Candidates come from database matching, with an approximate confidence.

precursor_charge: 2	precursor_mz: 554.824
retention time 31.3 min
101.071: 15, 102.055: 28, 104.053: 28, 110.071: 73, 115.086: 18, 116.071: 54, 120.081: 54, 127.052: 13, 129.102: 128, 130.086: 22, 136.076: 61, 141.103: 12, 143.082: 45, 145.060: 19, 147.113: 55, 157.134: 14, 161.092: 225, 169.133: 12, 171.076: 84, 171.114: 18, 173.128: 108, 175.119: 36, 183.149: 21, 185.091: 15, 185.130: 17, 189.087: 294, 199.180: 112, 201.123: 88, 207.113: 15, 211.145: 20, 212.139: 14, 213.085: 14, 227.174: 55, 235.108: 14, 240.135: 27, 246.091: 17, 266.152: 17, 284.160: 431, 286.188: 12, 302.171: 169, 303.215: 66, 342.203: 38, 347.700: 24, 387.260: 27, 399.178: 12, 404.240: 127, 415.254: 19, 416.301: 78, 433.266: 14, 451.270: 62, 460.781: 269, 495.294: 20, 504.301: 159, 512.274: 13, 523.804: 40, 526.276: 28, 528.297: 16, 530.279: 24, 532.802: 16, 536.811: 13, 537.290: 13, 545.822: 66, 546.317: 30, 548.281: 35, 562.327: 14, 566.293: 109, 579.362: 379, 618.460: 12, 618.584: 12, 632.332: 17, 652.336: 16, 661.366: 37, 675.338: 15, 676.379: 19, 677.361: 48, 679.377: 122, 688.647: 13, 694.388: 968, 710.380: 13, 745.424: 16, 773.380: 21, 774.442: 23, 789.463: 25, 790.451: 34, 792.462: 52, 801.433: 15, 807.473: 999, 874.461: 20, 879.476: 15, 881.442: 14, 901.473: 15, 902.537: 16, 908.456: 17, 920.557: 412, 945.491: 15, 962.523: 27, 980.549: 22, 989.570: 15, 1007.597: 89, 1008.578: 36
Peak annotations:
mz,ion
147.113,y1 +K
303.215,y2 +R
416.301,y3 +I
579.362,y4 +Y
694.388,y5 +D
347.700,y5++
807.473,y6 +L
404.240,y6++
920.557,y7 +L
460.781,y7++
1007.597,y8 +S
504.301,y8++
189.087,b2 +TS
302.171,b3 +L
415.254,b4 +L
530.279,b5 +D
962.523,b8 +YIR
129.102,y1-H2O
130.086,y1-NH3
286.188,y2-NH3
562.327,y4-NH3
676.379,y5-H2O
677.361,y5-NH3
789.463,y6-H2O
790.451,y6-NH3
902.537,y7-H2O
989.570,y8-H2O
495.294,y8-H2O++
171.076,b2-H2O
284.160,b3-H2O
512.274,b5-H2O
675.338,b6-H2O
161.092,a2
387.260,a4
545.822,p-H2O++
546.317,p-NH3++
173.128,int. SL-CO
199.180,int. LL-CO
201.123,int. SL
227.174,int. LL
342.203,int. LLD
548.281,int. DYIR
136.076,immonium Y
Best candidate: TSLLDYIRK (near certain)
Modified residues: none | Intensity explained: 80% | Backbone bonds with an ion: 8 of 8 | Species: Akkermansia muciniphila | Observed mass: 1107.633 Da | Order not fixed by the main ion series: none

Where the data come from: Organism: Akkermansia muciniphila ATCC BAA-835. Digested with trypsin. Fragment spectra were generated by HCD and measured on Orbitrap Exploris 480.